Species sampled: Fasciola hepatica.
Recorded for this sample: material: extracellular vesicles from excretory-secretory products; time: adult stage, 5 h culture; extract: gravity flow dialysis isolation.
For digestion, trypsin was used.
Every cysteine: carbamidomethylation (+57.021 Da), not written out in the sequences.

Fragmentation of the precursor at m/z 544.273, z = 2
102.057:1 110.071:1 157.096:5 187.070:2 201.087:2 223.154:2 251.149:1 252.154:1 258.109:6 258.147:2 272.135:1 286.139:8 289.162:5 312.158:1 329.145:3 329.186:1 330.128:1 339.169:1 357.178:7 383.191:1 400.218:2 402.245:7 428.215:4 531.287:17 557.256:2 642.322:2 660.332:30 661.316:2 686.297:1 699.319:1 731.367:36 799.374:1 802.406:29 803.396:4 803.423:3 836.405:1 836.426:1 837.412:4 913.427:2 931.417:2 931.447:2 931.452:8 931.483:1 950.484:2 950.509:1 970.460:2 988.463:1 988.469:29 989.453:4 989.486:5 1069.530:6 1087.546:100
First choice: VGEAAEELNR
Confidence: high
PTMs: none
Chemical formula: C44H74N14O18
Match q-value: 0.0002
Protein match: ADP-ribosylation factor (D915_008871, A0A4E0QYB1)
Position in protein: 100-109
Organism: Fasciola hepatica
Residues the ladder does not order: none
Ions assigned: 731.37 -> y6, 660.33 -> y5, 988.47 -> y9, 802.41 -> y7, 531.29 -> y4, 286.14 -> b3, 357.18 -> b4, 402.25 -> y3, 258.11 -> int GEA, 289.16 -> y2, 157.10 -> b2, 428.22 -> b5, 329.15 -> int GEAA, 642.32 -> y5-H2O, 400.22 -> a5, 258.15 -> a3, 557.26 -> b6, 187.07 -> int GE, 201.09 -> int EA, 913.43 -> b9, 931.45 -> y8, 970.46 -> y9-H2O, 686.30 -> b7, 799.37 -> b8, 272.14 -> y2-NH3, 339.17 -> b4-H2O, 330.13 -> int AEE